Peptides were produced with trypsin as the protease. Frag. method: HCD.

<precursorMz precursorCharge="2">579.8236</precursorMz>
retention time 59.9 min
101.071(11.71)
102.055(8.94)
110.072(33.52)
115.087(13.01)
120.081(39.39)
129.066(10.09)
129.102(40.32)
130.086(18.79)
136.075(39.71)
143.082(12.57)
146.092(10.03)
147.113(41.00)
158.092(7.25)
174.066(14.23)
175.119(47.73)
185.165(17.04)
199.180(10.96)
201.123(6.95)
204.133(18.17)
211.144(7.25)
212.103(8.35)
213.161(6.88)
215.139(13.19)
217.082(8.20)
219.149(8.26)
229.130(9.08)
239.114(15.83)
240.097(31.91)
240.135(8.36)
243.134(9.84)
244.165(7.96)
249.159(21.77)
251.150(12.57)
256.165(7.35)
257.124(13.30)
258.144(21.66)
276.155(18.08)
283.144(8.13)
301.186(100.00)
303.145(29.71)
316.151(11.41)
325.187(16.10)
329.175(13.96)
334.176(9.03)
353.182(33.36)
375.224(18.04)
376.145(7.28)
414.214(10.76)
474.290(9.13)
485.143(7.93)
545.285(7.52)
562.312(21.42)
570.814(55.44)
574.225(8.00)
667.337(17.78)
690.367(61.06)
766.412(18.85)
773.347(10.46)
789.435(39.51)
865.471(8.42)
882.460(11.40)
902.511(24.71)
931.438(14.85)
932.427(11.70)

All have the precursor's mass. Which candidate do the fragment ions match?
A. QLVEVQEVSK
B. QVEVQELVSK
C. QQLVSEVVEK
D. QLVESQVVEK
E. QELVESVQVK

Select C (QQLVSEVVEK).

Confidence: high, 99%
What each peak is:
147.113 y1
276.155 y2
375.224 y3
474.290 y4
690.367 y6
789.435 y7
902.511 y8
257.124 b2
129.102 y1-H2O
130.086 y1-NH3
258.144 y2-H2O
239.114 b2-H2O
240.097 b2-NH3
353.182 b3-NH3
667.337 b6-H2O
766.412 b7-H2O
865.471 b8-H2O
101.071 a1
229.130 a2
570.814 precursor-H2O^2
316.151 internal VSE
102.055 imm. E